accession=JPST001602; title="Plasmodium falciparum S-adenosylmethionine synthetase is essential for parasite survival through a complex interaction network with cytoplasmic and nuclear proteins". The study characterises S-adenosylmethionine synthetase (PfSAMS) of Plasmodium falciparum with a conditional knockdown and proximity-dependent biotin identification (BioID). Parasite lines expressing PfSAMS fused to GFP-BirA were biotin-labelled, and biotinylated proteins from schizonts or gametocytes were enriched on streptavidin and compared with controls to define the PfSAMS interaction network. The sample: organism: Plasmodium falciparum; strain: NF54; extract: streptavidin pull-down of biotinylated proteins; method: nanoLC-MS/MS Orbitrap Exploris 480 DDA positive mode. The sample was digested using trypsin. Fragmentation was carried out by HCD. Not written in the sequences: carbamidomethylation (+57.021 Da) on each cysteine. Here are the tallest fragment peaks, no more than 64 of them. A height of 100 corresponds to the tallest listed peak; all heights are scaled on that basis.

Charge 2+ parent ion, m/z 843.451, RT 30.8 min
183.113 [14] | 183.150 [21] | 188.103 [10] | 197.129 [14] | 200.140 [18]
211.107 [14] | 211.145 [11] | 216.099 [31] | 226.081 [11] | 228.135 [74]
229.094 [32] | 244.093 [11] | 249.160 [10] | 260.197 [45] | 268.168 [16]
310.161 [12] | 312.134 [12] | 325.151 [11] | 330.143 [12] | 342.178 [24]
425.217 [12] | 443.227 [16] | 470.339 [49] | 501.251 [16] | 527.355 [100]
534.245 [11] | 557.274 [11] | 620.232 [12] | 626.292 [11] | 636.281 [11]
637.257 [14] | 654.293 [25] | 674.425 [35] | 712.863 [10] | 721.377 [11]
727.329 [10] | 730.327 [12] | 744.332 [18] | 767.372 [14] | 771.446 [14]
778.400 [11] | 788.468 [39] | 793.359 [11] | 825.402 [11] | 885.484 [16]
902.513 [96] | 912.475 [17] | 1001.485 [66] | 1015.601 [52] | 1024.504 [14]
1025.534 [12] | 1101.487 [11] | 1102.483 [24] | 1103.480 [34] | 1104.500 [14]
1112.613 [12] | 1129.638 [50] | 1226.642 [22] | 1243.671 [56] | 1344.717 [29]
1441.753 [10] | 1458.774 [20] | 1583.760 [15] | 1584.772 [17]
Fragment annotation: y2 (260.20); y4 (470.34); y5 (527.36); y6 (674.43); y7 (788.47); y8 (902.51); y9 (1015.60); y10 (1129.64); y11 (1243.67); y12 (1344.72); y13 (1458.77); b2 (228.14); b3 (342.18); b4 (443.23); b5 (557.27); y7-NH3 (771.45); y8-NH3 (885.48); y10-NH3 (1112.61); y11-NH3 (1226.64); y13-NH3 (1441.75); y13-NH3(2+) (721.38); y14-NH3(2+) (778.40); b2-NH3 (211.11); b3-NH3 (325.15); b4-H2O (425.22); b6-NH3 (654.29); b7-NH3 (767.37); a2 (200.14); internal PI-CO (183.15); internal NT-CO (188.10); internal PI (211.15); internal NT (216.10); internal NN (229.09); internal GPI (268.17); internal NNT (330.14)
Interpretation: INNTNNLNNFGPIIK
Estimated confidence: very strong, 99%
Theoretical neutral mass: 1684.8897 Da; Share of listed intensity explained: 69%; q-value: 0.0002; Observed mass: 1684.887 Da